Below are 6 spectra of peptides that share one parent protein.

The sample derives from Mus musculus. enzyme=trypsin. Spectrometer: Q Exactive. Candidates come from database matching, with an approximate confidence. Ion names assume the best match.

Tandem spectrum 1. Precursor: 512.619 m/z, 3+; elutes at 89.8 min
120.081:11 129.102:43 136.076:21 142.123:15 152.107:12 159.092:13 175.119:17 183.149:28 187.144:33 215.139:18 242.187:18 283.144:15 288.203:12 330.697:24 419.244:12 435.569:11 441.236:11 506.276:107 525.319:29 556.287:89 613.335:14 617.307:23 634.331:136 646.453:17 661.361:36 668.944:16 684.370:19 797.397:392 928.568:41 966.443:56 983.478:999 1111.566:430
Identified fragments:
| m/z | ion |
|---|---|
| 983.478 | y7 |
| 1111.566 | y8 |
| 797.397 | y6 |
| 634.331 | y5 |
| 506.276 | y4 |
| 556.287 | y8^2 |
| 966.443 | y7-NH3 |
| 661.361 | y10^2 |
| 187.144 | a2 |
| 525.319 | PLKW internal |
| 617.307 | y5-NH3 |
| 136.076 | imm(Y) |
| 215.139 | b2 |
| 242.187 | LK internal |
| 175.119 | y1 |
| 159.092 | imm(W) |
| 288.203 | y2 |
| 419.244 | y3 |
Leading candidate: LTPLKWYQSMIR
Confidence: 99%

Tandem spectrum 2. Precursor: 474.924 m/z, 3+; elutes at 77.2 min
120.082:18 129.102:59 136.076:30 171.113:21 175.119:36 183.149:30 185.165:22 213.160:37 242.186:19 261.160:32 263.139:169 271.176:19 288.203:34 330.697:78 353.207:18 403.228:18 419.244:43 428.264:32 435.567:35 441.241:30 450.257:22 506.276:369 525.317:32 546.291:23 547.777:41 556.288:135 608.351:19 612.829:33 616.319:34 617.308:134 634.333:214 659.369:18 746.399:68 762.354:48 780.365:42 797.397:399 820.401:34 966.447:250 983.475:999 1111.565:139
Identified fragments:
| m/z | ion |
|---|---|
| 983.475 | y7 |
| 797.397 | y6 |
| 506.276 | y4 |
| 966.447 | y7-NH3 |
| 634.333 | y5 |
| 1111.565 | y8 |
| 556.288 | y8^2 |
| 617.308 | y5-NH3 |
| 419.244 | y3 |
| 780.365 | y6-NH3 |
| 547.777 | y8-NH3^2 |
| 175.119 | y1 |
| 616.319 | y5-H2O |
| 288.203 | y2 |
| 612.829 | y9^2 |
| 525.317 | PLKW internal |
| 428.264 | LKW internal |
| 441.241 | y10^3 |
| 136.076 | imm(Y) |
| 171.113 | a2 |
| 242.186 | LK internal |
| 271.176 | y2-NH3 |
| 608.351 | b5-H2O |
Leading candidate: TPLKWYQSMIR
Confidence: 99%

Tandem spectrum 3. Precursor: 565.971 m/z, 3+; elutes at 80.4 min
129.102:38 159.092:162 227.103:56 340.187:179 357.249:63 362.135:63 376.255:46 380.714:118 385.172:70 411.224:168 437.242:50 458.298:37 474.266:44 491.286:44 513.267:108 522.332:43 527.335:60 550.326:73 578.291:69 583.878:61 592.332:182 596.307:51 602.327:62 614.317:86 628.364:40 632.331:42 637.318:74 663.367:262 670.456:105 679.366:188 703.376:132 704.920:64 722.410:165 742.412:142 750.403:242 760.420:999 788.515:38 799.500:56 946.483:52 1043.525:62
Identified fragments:
| m/z | ion |
|---|---|
| 760.420 | y7 |
| 663.367 | y6 |
| 750.403 | b7 |
| 679.366 | b6 |
| 592.332 | y5 |
| 340.187 | b3 |
| 411.224 | PLEA internal |
| 722.410 | a7 |
| 159.092 | imm(W) |
| 742.412 | y7-H2O |
| 380.714 | y7^2 |
| 513.267 | PATDK internal |
| 614.317 | PATDKT internal |
| 550.326 | b5 |
| 385.172 | PATD internal |
| 227.103 | b2 |
| 437.242 | b4 |
| 376.255 | y3 |
| 491.286 | y4 |
| 522.332 | a5 |
| 129.102 | y1-H2O |
Leading candidate: PELPLEAWPATDKTK
Confidence: 99%

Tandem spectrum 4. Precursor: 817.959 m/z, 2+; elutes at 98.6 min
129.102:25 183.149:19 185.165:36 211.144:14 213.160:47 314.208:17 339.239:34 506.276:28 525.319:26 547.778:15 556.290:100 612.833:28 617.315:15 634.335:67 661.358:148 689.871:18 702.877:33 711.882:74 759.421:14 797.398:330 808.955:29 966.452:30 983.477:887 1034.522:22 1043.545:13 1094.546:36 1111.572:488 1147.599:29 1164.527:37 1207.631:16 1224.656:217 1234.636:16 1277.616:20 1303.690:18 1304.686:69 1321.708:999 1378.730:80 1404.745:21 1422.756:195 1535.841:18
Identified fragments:
| m/z | ion |
|---|---|
| 1321.708 | y10 |
| 983.477 | y7 |
| 1111.572 | y8 |
| 797.398 | y6 |
| 1224.656 | y9 |
| 1422.756 | y11 |
| 661.358 | y10^2 |
| 556.290 | y8^2 |
| 711.882 | y11^2 |
| 1304.686 | y10-NH3 |
| 634.335 | y5 |
| 213.160 | b2 |
| 185.165 | a2 |
| 1094.546 | y8-NH3 |
| 339.239 | PLK internal |
| 702.877 | y11-H2O^2 |
| 966.452 | y7-NH3 |
| 808.955 | prec-H2O^2 |
| 506.276 | y4 |
| 612.833 | y9^2 |
| 525.319 | PLKW internal |
| 1404.745 | y11-H2O |
| 183.149 | PL-CO internal |
| 1535.841 | y12 |
| 1303.690 | y10-H2O |
| 314.208 | b3 |
| 1207.631 | y9-NH3 |
| 547.778 | y8-NH3^2 |
| 211.144 | PL internal |
| 759.421 | y12-H2O^2 |
Leading candidate: VLTPLKWYQSMIR
Confidence: 99%

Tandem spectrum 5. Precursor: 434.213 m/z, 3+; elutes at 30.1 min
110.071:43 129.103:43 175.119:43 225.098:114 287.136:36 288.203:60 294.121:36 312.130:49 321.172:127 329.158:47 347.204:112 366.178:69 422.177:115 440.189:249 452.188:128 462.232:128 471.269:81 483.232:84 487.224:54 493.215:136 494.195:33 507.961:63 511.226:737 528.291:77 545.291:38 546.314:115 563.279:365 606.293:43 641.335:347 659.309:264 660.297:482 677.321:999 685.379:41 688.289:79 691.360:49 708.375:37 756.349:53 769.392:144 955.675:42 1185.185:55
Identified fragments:
| m/z | ion |
|---|---|
| 677.321 | y6 |
| 511.226 | b5 |
| 660.297 | y6-NH3 |
| 563.279 | y5 |
| 659.309 | y6-H2O |
| 440.189 | b4 |
| 493.215 | b5-H2O |
| 462.232 | y4 |
| 422.177 | b4-H2O |
| 225.098 | b2 |
| 347.204 | y3 |
| 483.232 | a5 |
| 487.224 | NTDR internal |
| 312.130 | b3 |
| 606.293 | b11^2 |
| 110.071 | imm(H) |
| 294.121 | b3-H2O |
| 287.136 | SQA internal |
| 494.195 | b5-NH3 |
Leading candidate: SHSQAINTDRTA
Confidence: 99%

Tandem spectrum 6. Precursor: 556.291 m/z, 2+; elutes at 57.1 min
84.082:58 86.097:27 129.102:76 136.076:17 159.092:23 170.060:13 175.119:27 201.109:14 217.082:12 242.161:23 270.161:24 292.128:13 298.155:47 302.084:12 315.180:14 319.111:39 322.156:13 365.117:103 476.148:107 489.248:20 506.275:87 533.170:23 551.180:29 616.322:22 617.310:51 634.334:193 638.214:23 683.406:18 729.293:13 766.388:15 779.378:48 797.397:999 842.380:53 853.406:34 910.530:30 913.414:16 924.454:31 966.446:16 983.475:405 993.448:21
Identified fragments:
| m/z | ion |
|---|---|
| 797.397 | y6 |
| 983.475 | y7 |
| 634.334 | y5 |
| 506.275 | y4 |
| 84.082 | imm(K-NH3) |
| 617.310 | y5-NH3 |
| 298.155 | b2-NH3 |
| 175.119 | y1 |
| 86.097 | imm(L/I) |
| 159.092 | imm(W) |
| 616.322 | y5-H2O |
| 489.248 | y4-NH3 |
| 136.076 | imm(Y) |
| 966.446 | y7-NH3 |
| 315.180 | b2 |
| 292.128 | YQ internal |
Leading candidate: KWYQSMIR
Confidence: 99%

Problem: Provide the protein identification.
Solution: Amelogenin, X isoform (Amelx, P63277).

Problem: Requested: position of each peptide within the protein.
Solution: SHSQAINTDRTA (36-47), VLTPLKWYQSMIR (49-61), LTPLKWYQSMIR (50-61), TPLKWYQSMIR (51-61), KWYQSMIR (54-61), PELPLEAWPATDKTK (191-205).

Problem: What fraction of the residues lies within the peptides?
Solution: The coverage comes to 40 of 210 residues, or 19%.